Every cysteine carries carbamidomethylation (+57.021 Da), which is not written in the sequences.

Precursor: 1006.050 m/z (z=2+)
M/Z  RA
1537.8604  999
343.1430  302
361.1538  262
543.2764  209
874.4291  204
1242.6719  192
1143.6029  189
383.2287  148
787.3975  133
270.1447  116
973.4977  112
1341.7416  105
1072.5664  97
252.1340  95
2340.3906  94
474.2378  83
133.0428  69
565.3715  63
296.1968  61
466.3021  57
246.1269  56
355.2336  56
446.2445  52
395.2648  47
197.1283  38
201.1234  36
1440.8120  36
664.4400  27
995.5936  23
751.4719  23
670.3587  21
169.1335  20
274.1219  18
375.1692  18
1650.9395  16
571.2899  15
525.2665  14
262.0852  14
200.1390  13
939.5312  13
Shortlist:
#1 VTCIPVVVAVVSPFPPSDK [firm, 99%]
Mods: only the fixed ones
Elemental formula: C93H151N21O26S
Calculated monoisotopic mass: 2010.0860 Da
Explained intensity: 89%
Bond coverage: 12 of 18
Precursor neutral mass: 2010.085 Da
Fragment assignments: 133.0428 = imm. C(cam); 169.1335 = int. PV-CO; 197.1283 = int. PV; 201.1234 = b2; 246.1269 = int. CI-CO; 262.0852 = int. TC; 274.1219 = int. CI; 296.1968 = int. PVV; 343.1430 = b3-H2O; 361.1538 = b3; 375.1692 = int. TCI; 383.2287 = int. VVSP; 395.2648 = int. PVVV; 446.2445 = a4; 466.3021 = int. PVVVA; 474.2378 = b4; 525.2665 = y5-H2O; 543.2764 = y5; 565.3715 = int. PVVVAV; 571.2899 = b5; 670.3587 = b6; 787.3975 = y7; 874.4291 = y8; 939.5312 = b9; 973.4977 = y9; 1072.5664 = y10; 1143.6029 = y11; 1242.6719 = y12; 1341.7416 = y13; 1440.8120 = y14; 1537.8604 = y15; 1650.9395 = y16

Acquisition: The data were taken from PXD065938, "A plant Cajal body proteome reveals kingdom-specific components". organism=Nicotiana benthamiana. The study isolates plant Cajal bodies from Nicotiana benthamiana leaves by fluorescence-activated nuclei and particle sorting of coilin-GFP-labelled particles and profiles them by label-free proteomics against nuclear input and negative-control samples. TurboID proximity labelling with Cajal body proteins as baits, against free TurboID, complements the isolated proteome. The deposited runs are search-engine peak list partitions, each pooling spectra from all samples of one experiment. Sample conditions: material: leaf nuclear fractions and isolated Cajal bodies; extract: fluorescence-activated sorted nuclei and particles, crosslink reversed; method: label-free, Orbitrap Exploris 480, top20 HCD; pooled peak list. Proteolytic enzyme: trypsin. Fragment peaks have been charge-reduced to 1+ wherever their charge could be determined.